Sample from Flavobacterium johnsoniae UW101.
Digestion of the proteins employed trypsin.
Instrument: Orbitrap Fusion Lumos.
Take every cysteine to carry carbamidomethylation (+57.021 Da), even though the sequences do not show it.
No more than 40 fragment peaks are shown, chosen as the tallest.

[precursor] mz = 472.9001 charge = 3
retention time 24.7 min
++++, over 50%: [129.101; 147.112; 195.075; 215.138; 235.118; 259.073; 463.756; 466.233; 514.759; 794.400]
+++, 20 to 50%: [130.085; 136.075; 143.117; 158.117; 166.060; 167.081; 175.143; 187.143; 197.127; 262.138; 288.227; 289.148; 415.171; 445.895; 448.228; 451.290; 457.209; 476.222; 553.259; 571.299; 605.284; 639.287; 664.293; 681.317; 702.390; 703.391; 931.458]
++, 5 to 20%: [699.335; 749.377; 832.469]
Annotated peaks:
y1-H2O: 129.10
y1-NH3: 130.09
immonium Y: 136.08
y1: 147.11
internal PH: 235.12
b2-NH3: 259.07
y2: 262.14
y7++: 466.23
y8++: 514.76
y4: 553.26
y9++: 571.30
b5-H2O: 605.28
y5-NH3: 664.29
y5: 681.32
y6: 794.40
y7: 931.46
Candidate: QM[Oxidation]IPHIQYQDK (99%)
Modified residues: oxidation on M2; Calculated monoisotopic mass: 1415.6867 Da; Backbone bonds with an ion: 8 of 10; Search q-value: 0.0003; Organism: Flavobacterium johnsoniae; Observed mass: 1415.678 Da; Order not fixed by the main ion series: Q1-M2, Y8-Q9